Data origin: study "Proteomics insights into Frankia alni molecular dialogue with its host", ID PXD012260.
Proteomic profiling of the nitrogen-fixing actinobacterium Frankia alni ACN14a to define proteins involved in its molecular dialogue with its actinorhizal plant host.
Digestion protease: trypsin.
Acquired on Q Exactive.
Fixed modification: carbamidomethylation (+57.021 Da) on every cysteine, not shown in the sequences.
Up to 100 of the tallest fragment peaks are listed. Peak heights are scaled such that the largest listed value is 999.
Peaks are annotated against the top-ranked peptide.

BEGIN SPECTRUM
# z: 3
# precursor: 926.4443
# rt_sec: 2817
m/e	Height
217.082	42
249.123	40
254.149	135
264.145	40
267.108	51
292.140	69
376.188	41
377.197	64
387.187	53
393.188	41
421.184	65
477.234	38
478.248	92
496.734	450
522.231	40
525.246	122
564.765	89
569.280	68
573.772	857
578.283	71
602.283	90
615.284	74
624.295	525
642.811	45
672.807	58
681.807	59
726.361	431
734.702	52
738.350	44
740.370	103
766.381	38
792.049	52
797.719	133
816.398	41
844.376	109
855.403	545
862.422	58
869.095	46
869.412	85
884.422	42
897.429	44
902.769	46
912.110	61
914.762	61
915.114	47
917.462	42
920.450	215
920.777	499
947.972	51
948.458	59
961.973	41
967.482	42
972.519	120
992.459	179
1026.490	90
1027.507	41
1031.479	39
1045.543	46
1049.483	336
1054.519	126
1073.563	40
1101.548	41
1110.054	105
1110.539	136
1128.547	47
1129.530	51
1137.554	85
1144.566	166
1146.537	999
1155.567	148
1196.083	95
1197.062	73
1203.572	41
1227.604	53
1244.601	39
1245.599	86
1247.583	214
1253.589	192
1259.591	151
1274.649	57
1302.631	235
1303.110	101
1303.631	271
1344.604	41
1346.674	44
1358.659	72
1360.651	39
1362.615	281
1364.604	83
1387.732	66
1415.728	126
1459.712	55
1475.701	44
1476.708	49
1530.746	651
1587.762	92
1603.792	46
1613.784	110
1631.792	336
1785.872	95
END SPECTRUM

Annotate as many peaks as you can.
y3 +AMR	377.197
y4 +T	478.248
y6 +TF	726.361
y7 +E	855.403
y8 +H	992.459
y8^2	496.734
y9 +G	1049.483
y9^2	525.246
y10 +P	1146.537
y10^2	573.772
y11 +T	1247.583
y11^2	624.295
y12 +D	1362.615
y12^2	681.807
y13 +I	1475.701
y13^2	738.350
y15^2 +TF	862.422
y17^2 +PI	967.482
y18^2 +R	1045.543
y19^2 +E	1110.054
y21^2 +GD	1196.083
y22^2 +D	1253.589
y23^2 +V	1303.110
y24^3 +T	902.769
b4	387.187
b8	844.376
b10 +PI	1054.519
b11 +T	1155.567
b11^2	578.283
b12 +F	1302.631
b13 +I	1415.728
b14 +D	1530.746
b15 +T	1631.792
b15^2	816.398
b17 +PG	1785.872
b18^2 +H	961.973
b19^2 +E	1026.490
y9-18	1031.479
y10-18^2	564.765
y11-18^2	615.284
y12-18	1344.604
y12-18^2	672.807
y19-17^2	1101.548
y22-18^2	1244.601
b3-18	254.149
b11-18	1137.554
b11-18^2	569.280
b12-18^2	642.811
b15-18	1613.784
b17-18^2	884.422
a13	1387.732
a15	1603.792
precursor-18^3	920.450
precursor-17^3	920.777
internal DT	217.082
internal TF	249.123
internal HE	267.108
internal PGH	292.140
internal FID	376.188
internal TPGH	393.188
internal PGHE	421.184
internal TFID	477.234
internal PGHET	522.231
b12 M+1	1303.631
y13 M+1	1476.708

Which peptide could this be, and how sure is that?
ATVDGDERPITFIDTPGHETFTAMR - high